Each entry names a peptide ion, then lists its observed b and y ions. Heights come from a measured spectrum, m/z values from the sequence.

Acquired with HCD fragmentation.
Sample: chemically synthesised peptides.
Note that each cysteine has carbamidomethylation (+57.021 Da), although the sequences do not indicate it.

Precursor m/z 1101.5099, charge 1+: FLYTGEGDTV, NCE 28
678.294   100.0 = y7
841.357   64.0 = y8
577.246   63.0 = y6
261.160   60.0 = b2
711.335   39.0 = b6
424.223   36.0 = b3
883.383   33.0 = b8
525.271   29.0 = b4
984.431   25.0 = b9
520.225   14.0 = y5
582.292   13.0 = b5
768.356   12.0 = b7
219.134   11.0 = y2
391.182   5.0 = y4
954.441   3.0 = y9

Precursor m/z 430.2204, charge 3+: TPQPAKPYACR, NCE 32
666.303   100.0 = y5
481.747   40.0 = y8++
333.655   19.0 = y5++
569.250   19.0 = y4
406.187   18.0 = y3
397.703   13.0 = y6++
865.435   9.0 = y7
962.488   9.0 = y8
794.398   7.0 = y6
175.119   5.0 = y1
199.108   5.0 = b2
335.150   4.0 = y2
433.221   3.0 = y7++
327.166   2.0 = b3
424.219   2.0 = b4
495.256   1.0 = b5

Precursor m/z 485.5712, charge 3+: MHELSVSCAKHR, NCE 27
593.803   100.0 = y10++
269.107   62.0 = b2
662.333   42.0 = y11++
529.282   33.0 = y9++
472.740   20.0 = y8++
758.373   19.0 = y6
398.149   17.0 = b3
175.119   13.0 = y1
312.178   12.0 = y2
379.690   10.0 = y6++
671.341   10.0 = y5
511.310   9.0 = y4
440.273   8.0 = y3
944.473   8.0 = y8
429.224   7.0 = y7++
598.265   5.0 = b5
857.441   4.0 = y7
336.174   3.0 = y5++
511.233   3.0 = b4
156.593   2.0 = y2++
220.640   2.0 = y3++
256.159   2.0 = y4++
640.797   2.0 = b11++
697.334   2.0 = b6
1057.557   2.0 = y9
392.687   1.0 = b7++
784.366   1.0 = b7
1015.434   1.0 = b9

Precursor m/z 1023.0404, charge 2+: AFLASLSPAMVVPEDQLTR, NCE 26
1355.699   100.0 = y12
858.432   50.7 = y7
1442.731   42.3 = y13
957.500   21.1 = y8
332.197   14.1 = b3
1056.568   12.7 = y9
1187.609   12.7 = y10
690.382   9.9 = b7
1555.815   8.5 = y14
403.234   7.0 = b4
603.350   7.0 = b6
1258.646   4.2 = y11
175.119   2.8 = y1
219.113   2.8 = b2
490.266   2.8 = b5
517.309   2.8 = y4
1642.847   2.8 = y15

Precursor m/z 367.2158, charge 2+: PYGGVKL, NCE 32
260.197   100.0 = y2
375.166   67.0 = b4
636.372   41.0 = y6
473.308   37.0 = y5
261.123   31.0 = b2
132.102   26.0 = y1
318.145   21.0 = b3
474.235   13.0 = b5
416.287   7.0 = y4
359.265   6.0 = y3
602.330   2.0 = b6

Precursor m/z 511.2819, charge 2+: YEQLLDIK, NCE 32
260.197   100.0 = y2
729.451   69.0 = y6
293.113   51.0 = b2
601.392   51.0 = y5
858.493   51.0 = y7
375.224   48.0 = y3
488.308   45.0 = y4
147.113   42.0 = y1
421.172   28.0 = b3
647.340   8.0 = b5
534.256   7.0 = b4
762.367   2.0 = b6
365.229   1.0 = y6++

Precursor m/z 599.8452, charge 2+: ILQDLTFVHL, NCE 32
269.161   100.0 = y2
972.515   56.0 = y8
844.456   55.0 = y7
132.102   46.0 = y1
227.175   38.0 = b2
355.234   36.0 = b3
515.298   26.0 = y4
368.229   25.0 = y3
616.345   25.0 = y5
729.429   21.0 = y6
1085.599   15.0 = y9

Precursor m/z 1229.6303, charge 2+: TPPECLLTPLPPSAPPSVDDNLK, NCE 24
1336.674   100.0 = y13
1546.811   83.0 = y15
1122.586   71.0 = b10
912.450   69.0 = b8
984.500   65.0 = y9
1474.761   35.0 = b14
811.402   31.0 = b7
1647.859   26.0 = y16
1179.106   17.0 = y22++
1130.580   12.0 = y21++
1760.943   12.0 = y17
604.294   9.0 = y5
1449.758   9.0 = y14
374.240   8.0 = y3
698.318   8.0 = b6
1239.622   8.0 = y12